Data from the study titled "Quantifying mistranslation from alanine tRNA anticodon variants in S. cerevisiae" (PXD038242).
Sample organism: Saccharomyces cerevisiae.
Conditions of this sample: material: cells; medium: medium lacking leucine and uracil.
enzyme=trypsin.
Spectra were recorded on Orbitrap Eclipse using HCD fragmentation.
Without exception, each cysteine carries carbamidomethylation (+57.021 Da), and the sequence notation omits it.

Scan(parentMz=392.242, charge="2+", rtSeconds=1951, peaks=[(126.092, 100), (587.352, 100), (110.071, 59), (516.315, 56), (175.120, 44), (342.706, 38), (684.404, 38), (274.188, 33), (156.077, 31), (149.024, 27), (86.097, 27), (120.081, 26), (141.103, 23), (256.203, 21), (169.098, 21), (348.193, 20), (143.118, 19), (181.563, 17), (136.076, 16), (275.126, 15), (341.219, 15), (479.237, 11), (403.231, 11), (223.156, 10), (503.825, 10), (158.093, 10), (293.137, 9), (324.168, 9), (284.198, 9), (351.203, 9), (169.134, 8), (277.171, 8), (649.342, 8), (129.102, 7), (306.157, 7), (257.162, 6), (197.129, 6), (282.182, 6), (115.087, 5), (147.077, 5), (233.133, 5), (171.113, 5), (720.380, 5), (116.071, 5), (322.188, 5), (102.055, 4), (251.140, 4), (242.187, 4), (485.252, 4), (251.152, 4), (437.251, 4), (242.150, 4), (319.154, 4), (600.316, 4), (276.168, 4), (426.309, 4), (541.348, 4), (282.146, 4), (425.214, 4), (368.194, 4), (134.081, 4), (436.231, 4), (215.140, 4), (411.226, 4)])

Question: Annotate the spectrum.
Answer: y1 +R at 175.120; y2 +V at 274.188; y3 +E at 403.231; y4 +L at 516.315; y5 +A at 587.352; y6 +P at 684.404; y6++ at 342.706; b2 +VP at 197.129; y1-NH3 at 158.093; y2-NH3 at 257.162; a2 at 169.134; internal PAL at 282.182; internal PALE at 411.226; immonium L/I at 86.097; immonium E at 102.055

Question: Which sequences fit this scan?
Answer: VPALEVR
Confidence: 99%

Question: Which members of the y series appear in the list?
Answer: y1, y2, y3, y4, y5 and y6.

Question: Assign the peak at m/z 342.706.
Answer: For m/z 342.706, the assignment is y6++: the last 6 residues (PALEVR), charge 2+.

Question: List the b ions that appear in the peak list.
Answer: b2.

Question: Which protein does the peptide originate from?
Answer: Nucleus export protein BRR6 (BRR6, P53062), residues 111 to 117.